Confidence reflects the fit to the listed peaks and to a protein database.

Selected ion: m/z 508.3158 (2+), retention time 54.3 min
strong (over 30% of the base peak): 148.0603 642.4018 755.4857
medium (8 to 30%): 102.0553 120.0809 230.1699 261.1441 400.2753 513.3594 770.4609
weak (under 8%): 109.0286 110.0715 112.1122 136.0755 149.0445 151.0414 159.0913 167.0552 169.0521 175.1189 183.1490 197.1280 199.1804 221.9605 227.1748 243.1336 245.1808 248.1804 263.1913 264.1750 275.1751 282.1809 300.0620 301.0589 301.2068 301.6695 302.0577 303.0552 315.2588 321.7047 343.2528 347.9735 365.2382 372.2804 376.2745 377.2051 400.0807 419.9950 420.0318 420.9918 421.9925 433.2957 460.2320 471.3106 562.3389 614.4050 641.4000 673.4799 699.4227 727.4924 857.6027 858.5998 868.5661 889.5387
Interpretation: (tmt)-AVLEILE (0.98)
Mods: a TMT 6/10/11-plex tag on the N-terminus
Molecular formula: C44[13C]4H83N8[15N]O14
Matched intensity: 65%
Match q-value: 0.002
Protein: RNA-binding protein KhpA (khpA, A0A6P1ZKP7)
Position in protein: 71-77
Species: Oceanidesulfovibrio marinus
Precursor neutral mass: 1014.617 Da
Order taken from the database: none
Ion assignments: 102.0553 immonium E, 148.0603 y1, 199.1804 internal-IL-CO, 227.1748 internal-IL, 230.1699 intact tag, 243.1336 y2-H2O, 261.1441 y2, 301.2068 b1, 372.2804 a2, 400.2753 b2, 513.3594 b3, 614.4050 a4, 642.4018 b4, 727.4924 a5, 755.4857 b5, 868.5661 b6

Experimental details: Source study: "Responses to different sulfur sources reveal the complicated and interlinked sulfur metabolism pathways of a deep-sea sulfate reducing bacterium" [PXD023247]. Sample from Oceanidesulfovibrio marinus. Protease: trypsin. The instrument was Q Exactive Plus, and the fragmentation method was HCD.